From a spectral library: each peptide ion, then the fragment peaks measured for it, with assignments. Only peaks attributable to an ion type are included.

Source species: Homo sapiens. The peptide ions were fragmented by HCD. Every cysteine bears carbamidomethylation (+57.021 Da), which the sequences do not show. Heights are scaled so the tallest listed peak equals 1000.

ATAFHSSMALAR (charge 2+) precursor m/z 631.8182
<pre>
735.379 [1000] "y7"
872.437 [681] "y8"
436.723 [518] "y8²⁺"
226.118 [370] "b3-H2O"
648.348 [338] "y6"
622.812 [261] "parent-H2O²⁺"
110.071 [201] "imm. H"
545.776 [201] "y10²⁺"
510.256 [195] "y9²⁺"
1019.507 [164] "y9"
427.717 [153] "y8-H2O²⁺"
528.255 [127] "b5"
155.081 [126] "b2-H2O"
285.134 [122] "internal FH"
1090.544 [120] "y10"
596.298 [113] "y11²⁺"
500.261 [112] "a5"
501.254 [102] "y9-H2O²⁺"
175.118 [101] "y1"
120.081 [79] "imm. F"
244.128 [72] "b3"
430.276 [60] "y4"
561.319 [59] "y5"
173.092 [58] "b2"
615.285 [51] "b6"
854.432 [48] "y8-H2O"
587.287 [48] "y11-H2O²⁺"
717.368 [47] "y7-H2O"
225.098 [46] "internal HS"
145.097 [45] "a2"
356.171 [40] "internal AFH"
536.771 [39] "y10-H2O²⁺"
597.280 [38] "b6-H2O"
904.397 [37] "b9"
257.138 [33] "internal FH-CO"
246.154 [32] "y2"
359.239 [29] "y3"
1017.480 [28] "b10"
</pre>
Certainty: 99%

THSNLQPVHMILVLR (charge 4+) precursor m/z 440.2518
<pre>
110.072 [1000] "imm. H"
239.114 [599] "b2"
744.480 [529] "y6"
613.439 [402] "y5"
175.119 [301] "y1"
169.134 [258] "internal PV-CO"
422.177 [246] "b4-H2O"
881.539 [241] "y7"
101.071 [237] "imm. Q"
553.275 [228] "b5"
500.357 [217] "y4"
269.107 [188] "internal HM"
334.188 [152] "internal PVH"
387.271 [147] "y3"
326.147 [114] "b3"
288.204 [106] "y2"
237.136 [97] "internal VH"
185.165 [93] "internal LV-CO"
539.335 [93] "y9²⁺"
271.177 [91] "y2-NH3"
213.160 [64] "internal LV"
241.113 [62] "internal HM-CO"
358.216 [59] "internal MIL"
197.129 [58] "internal PV"
525.277 [57] "a5"
308.134 [55] "b3-H2O"
158.093 [54] "y1-NH3"
535.266 [51] "b5-H2O"
594.851 [51] "y10-NH3²⁺"
</pre>
Certainty: 99%

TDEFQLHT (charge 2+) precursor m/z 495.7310
<pre>
217.082 [1000] "b2"
257.124 [958] "y2"
189.087 [670] "a2"
239.114 [432] "y2-H2O"
110.071 [336] "imm. H"
370.208 [322] "y3"
645.335 [311] "y5"
120.081 [287] "imm. F"
774.378 [284] "y6"
251.150 [278] "internal LH"
245.077 [261] "internal DE"
481.240 [225] "y4-NH3"
276.134 [221] "internal FQ"
352.198 [211] "y3-H2O"
405.177 [190] "internal EFQ"
627.325 [189] "y5-H2O"
387.166 [180] "internal EFQ-H2O"
756.367 [178] "y6-H2O"
498.264 [173] "y4"
889.403 [172] "y7"
346.124 [168] "b3"
328.113 [122] "b3-H2O"
526.275 [106] "internal FQLH"
480.256 [102] "y4-H2O"
199.071 [102] "b2-H2O"
520.205 [98] "internal DEFQ"
379.208 [95] "internal QLH"
223.155 [79] "internal LH-CO"
392.146 [78] "internal DEF"
518.260 [69] "internal EFQL"
871.389 [66] "b7"
389.219 [58] "internal FQL"
</pre>
Certainty: 99%

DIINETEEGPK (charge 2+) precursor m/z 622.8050
<pre>
201.124 [1000] "a2"
903.406 [945] "y8"
1016.490 [456] "y9"
229.119 [442] "b2"
789.363 [283] "y7"
660.320 [257] "y6"
301.188 [225] "y3"
886.380 [148] "y8-NH3"
430.230 [127] "y4"
129.103 [116] "y1-H2O"
559.269 [92] "y5"
228.135 [77] "internal IN"
147.113 [74] "y1"
999.466 [73] "y9-NH3"
102.056 [71] "imm. E"
771.352 [65] "y7-H2O"
244.166 [63] "y2"
412.220 [47] "y4-H2O"
244.092 [46] "internal NE"
885.394 [46] "y8-H2O"
155.082 [45] "internal GP"
211.109 [44] "b2-H2O"
216.098 [41] "internal NE-CO"
357.176 [36] "internal INE"
130.086 [35] "y1-NH3"
541.258 [34] "y5-H2O"
342.201 [32] "b3"
</pre>
Certainty: 99%